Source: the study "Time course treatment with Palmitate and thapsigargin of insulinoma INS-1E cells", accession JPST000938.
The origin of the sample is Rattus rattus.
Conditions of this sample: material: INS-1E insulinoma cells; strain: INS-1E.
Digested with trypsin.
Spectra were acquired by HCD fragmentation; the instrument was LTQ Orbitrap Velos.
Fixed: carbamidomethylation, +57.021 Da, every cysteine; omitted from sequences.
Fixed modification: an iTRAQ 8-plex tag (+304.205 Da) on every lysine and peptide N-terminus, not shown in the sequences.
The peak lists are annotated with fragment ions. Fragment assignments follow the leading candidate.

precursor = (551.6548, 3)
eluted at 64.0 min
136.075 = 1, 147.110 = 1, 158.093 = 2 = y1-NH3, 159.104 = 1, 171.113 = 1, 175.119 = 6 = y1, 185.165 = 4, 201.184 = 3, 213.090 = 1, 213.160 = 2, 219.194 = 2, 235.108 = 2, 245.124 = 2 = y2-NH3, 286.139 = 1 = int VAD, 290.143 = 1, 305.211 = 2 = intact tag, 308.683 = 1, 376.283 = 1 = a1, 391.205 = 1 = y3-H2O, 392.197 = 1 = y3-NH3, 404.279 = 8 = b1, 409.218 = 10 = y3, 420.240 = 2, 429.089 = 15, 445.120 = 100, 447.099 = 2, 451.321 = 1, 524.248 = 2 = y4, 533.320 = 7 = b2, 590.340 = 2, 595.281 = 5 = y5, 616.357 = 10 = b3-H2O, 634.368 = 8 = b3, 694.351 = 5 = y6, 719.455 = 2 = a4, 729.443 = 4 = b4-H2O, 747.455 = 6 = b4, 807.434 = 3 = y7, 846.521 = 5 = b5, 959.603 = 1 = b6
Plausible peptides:
* VETLVLVADFSR	very strong
Monoisotopic mass: 1651.9452 Da
Mass error: -1.6 ppm
Explained intensity: 40%
Bonds covered: 10 of 11
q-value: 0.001
Order not fixed by the main ion series: F10-S11